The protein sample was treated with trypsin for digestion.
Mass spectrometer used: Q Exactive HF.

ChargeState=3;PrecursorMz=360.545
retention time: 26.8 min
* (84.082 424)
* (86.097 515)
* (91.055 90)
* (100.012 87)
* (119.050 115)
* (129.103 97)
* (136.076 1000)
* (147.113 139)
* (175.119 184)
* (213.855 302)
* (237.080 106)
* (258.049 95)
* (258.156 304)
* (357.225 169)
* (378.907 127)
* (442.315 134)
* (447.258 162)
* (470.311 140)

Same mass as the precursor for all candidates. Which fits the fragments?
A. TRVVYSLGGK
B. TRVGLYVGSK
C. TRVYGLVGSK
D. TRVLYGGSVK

Option: D; peptide: TRVLYGGSVK. Ion types: b and y; matched: 3 for A, 3 for B, 3 for C and 5 for D.

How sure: firm
Peak annotations: 136.08 (imm. Y); 86.10 (imm. L/I); 84.08 (imm. K-NH3); 258.16 (b2); 357.23 (b3); 447.26 (y5); 470.31 (b4); 147.11 (y1); 442.32 (a4); 129.10 (y1-H2O)